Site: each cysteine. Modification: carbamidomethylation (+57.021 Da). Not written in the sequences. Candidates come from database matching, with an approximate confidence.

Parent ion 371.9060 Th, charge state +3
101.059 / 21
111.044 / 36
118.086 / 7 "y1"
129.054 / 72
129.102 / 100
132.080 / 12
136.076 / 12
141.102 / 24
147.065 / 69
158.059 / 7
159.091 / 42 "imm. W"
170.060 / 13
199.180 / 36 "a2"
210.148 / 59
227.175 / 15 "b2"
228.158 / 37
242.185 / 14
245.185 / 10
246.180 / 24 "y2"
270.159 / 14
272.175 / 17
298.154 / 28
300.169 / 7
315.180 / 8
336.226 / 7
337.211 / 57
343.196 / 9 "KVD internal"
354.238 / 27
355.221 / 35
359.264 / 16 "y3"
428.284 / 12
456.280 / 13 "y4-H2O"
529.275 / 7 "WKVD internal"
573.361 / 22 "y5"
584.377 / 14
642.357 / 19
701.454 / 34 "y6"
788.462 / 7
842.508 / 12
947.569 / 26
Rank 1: LLWKVDLKV
Assignment confidence: secure
Other possibilities: -
Monoisotopic mass: 1112.6958 Da
Matched intensity: 22%
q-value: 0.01
Protein: Bridge-like lipid transfer protein family member 2 (BLTP2, Q14667)
Location: 570-578

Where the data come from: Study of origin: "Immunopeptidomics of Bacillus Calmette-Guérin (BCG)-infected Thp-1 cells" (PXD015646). Experimental condition: organism: Homo sapiens infected with Mycobacterium bovis BCG; strain: THP-1; material: macrophage-like cells (PMA-differentiated); treatment: infection with BCG-GFP; extract: HLA class I-bound peptides (W6/32 immunoprecipitation); fraction: pooled even HPLC fractions. No protease was added before measurement. Instrument of acquisition: Orbitrap Fusion Lumos.